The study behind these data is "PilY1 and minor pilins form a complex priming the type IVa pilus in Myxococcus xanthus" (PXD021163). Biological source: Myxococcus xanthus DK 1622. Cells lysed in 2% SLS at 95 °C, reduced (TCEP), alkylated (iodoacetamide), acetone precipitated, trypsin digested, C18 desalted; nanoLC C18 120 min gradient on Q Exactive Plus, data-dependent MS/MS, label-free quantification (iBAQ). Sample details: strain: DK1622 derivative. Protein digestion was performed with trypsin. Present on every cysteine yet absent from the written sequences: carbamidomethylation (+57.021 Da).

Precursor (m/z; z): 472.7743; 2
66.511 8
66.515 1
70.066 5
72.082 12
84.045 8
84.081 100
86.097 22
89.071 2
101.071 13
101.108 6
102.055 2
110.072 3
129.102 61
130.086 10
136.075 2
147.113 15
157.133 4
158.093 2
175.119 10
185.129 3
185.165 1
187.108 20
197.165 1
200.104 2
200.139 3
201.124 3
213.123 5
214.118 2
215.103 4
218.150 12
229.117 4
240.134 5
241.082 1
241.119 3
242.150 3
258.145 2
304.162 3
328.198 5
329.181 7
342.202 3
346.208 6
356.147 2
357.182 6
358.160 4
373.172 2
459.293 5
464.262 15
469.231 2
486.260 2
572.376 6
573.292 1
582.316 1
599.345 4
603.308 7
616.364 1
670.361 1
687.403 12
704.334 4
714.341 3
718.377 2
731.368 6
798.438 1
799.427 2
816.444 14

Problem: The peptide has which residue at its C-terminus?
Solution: K, that is, lysine.

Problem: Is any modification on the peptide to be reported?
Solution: No, nothing to report.

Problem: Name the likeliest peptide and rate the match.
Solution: KEDLLQAK [0.99]

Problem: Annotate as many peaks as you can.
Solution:
immonium E-H2O 84.045
immonium K-NH3 84.081
immonium L/I 86.097
immonium Q 101.071
a1+ 101.108
immonium E 102.055
y1-H2O+ 129.102
y1-NH3+ 130.086
y1+ 147.113
y2-H2O+ 200.139
y2-NH3+ 201.124
y2+ 218.150
b2-H2O+ 240.134
b2-NH3+ 241.119
b2+ 258.145
y3-H2O+ 328.198
y3-NH3+ 329.181
internal DLL 342.202
y3+ 346.208
b3-NH3+ 356.147
internal EDL 358.160
b3+ 373.172
y4+ 459.293
precursor-NH3++ 464.262
b4-NH3+ 469.231
b4+ 486.260
y5+ 572.376
b5-NH3+ 582.316
b5+ 599.345
y6+ 687.403
b7+ 798.438
y7-NH3+ 799.427
y7+ 816.444

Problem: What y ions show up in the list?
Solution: y1, y2, y3, y4, y5, y6 and y7.

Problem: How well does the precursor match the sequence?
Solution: +0.2 ppm, based on a calculated m/z of 472.7742.

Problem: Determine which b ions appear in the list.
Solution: b2, b3, b4, b5 and b7.